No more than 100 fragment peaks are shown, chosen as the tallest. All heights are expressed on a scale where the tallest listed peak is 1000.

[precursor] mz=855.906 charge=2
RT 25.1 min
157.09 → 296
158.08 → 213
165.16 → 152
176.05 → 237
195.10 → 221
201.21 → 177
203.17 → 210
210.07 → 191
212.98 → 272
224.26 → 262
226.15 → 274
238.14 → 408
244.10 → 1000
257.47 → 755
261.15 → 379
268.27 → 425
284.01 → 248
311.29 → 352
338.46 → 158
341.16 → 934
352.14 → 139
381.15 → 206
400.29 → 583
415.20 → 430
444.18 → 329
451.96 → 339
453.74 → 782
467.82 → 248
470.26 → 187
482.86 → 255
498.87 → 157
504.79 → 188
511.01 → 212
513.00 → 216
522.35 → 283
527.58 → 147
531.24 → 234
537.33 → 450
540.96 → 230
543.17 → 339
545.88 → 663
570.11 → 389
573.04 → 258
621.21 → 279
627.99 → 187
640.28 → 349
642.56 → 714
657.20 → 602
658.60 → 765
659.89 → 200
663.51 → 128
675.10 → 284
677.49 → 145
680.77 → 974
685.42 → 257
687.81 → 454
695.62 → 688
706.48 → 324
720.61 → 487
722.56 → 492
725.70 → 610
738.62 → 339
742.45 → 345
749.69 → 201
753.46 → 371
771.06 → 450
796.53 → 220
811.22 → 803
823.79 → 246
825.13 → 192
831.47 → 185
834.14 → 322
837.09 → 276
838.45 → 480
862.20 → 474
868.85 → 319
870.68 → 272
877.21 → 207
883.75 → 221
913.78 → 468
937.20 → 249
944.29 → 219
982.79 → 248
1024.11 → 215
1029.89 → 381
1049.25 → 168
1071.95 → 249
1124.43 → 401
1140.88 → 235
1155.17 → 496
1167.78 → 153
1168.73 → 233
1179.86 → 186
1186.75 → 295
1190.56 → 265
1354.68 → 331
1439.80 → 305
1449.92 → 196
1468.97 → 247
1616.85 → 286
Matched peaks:
mz,ion
244.10,y2 or a2
642.56,y12²⁺
400.29,a3
720.61,y13²⁺
640.28,b5
543.17,y5
1439.80,y13
1186.75,y11
226.15,y2-H2O
677.49,b12²⁺
Suggested sequence: (ac)-TQRPDNTTPDNANPK
Estimated probability: 90%
Lower-ranked matches: none in contention
Modified residues: acetylation on the N-terminus
Matched intensity: 13%
Backbone bonds with an ion: 6 of 14
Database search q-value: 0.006
Protein's organism: Deinococcus radiodurans
Neutral mass: 1709.797 Da

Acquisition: Proteolytic enzyme: trypsin. Fragmentation by HCD. Fragment m/z values are accurate only to about 0.5.